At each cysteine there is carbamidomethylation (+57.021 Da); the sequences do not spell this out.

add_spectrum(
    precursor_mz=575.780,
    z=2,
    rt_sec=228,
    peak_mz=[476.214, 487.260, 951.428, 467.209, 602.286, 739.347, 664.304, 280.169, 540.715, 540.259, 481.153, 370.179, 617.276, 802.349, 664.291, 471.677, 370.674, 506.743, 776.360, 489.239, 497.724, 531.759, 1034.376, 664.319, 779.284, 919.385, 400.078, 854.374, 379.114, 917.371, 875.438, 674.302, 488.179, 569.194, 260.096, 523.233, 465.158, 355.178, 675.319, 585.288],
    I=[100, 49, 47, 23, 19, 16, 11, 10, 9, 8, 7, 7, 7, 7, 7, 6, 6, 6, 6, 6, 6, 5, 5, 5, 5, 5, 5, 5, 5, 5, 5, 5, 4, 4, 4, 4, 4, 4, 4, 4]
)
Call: AKPDHDPNTR 99%
Mods: none
Bonds covered: 6 of 9
Source protein: 5'-3' exoribonuclease 1 (XRN1, Q8IZH2)
Position in protein: 190-199
Species: Homo sapiens
Measured neutral mass: 1149.545 Da
Residues the ladder does not order: P7-R10
Marked peaks:
ion	m/z
b3-NH3	280.169
y6++	370.179
y8-H2O++	467.209
y8++	476.214
y4	487.260
y9-NH3++	531.759
y9++	540.259
y5	602.286
b6	664.304
y6	739.347
y7	854.374
y8	951.428

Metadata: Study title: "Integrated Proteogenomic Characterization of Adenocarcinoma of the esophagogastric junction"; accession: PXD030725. The sample is from Homo sapiens. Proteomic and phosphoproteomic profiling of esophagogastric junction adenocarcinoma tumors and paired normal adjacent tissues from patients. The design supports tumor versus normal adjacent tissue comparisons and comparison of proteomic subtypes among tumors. Conditions of this sample: material: esophagogastric junction tissue. Digested with trypsin. Acquisition was done on autoflex.